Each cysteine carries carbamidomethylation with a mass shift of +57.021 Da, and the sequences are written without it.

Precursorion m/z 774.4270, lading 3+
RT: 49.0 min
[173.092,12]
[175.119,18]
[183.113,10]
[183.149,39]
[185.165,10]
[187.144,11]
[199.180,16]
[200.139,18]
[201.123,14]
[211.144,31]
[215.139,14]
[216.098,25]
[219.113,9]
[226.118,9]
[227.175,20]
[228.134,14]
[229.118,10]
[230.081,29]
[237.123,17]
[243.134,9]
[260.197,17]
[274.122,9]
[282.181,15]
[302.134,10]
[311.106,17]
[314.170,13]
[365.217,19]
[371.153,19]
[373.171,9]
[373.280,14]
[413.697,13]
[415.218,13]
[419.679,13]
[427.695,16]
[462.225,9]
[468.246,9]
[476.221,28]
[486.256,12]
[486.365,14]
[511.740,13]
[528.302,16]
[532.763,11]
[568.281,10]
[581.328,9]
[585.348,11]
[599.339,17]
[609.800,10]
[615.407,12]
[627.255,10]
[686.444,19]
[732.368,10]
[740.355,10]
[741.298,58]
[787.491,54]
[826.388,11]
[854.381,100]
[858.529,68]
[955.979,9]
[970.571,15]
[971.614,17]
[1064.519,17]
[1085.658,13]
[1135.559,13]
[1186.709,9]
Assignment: ICDTHNIPLATNLATAELLIK (99%)
Monoisotopic mass: 2320.2461 Da; Share of listed intensity explained: 72%; Cleavages seen: 16 of 20; From protein: Methylglyoxal synthase (mgsA_1, A0A173RG31); Measured neutral mass: 2320.259 Da; Stretches of unproven order: I1-C2, D3-H5, I20-K21
Peak labels: 260.197 is y2 | 373.280 is y3 | 187.144 is y3++ | 486.365 is y4 | 615.407 is y5 | 686.444 is y6 | 787.491 is y7 | 858.529 is y8 | 971.614 is y9 | 1085.658 is y10 | 1186.709 is y11 | 274.122 is b2 | 627.255 is b5 | 741.298 is b6 | 371.153 is b6++ | 854.381 is b7 | 427.695 is b7++ | 476.221 is b8++ | 1064.519 is b9 | 532.763 is b9++ | 1135.559 is b10 | 568.281 is b10++ | 732.368 is b13++ | 609.800 is b11-H2O++ | 826.388 is a7 | 173.092 is AT internal | 183.149 is IP-CO internal | 199.180 is LL-CO internal | 200.139 is NI-CO internal | 211.144 is IP internal | 215.139 is EL-CO internal | 216.098 is TN internal | 227.175 is LL internal | 228.134 is NI internal | 243.134 is EL internal | 282.181 is PLA internal | 302.134 is TAE internal | 314.170 is AEL internal | 373.171 is ATAE internal | 415.218 is TAEL internal

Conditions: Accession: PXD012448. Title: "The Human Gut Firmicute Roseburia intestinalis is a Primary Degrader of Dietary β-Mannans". Sample origin: Roseburia intestinalis L1-82. Sample conditions: strain: L1-82; genome: PRJNA30005; medium: YCFA with 0.5% glucose; time: mid-exponential phase. For digestion, trypsin was used. For these measurements the instrument was Q Exactive and fragmentation was done by HCD.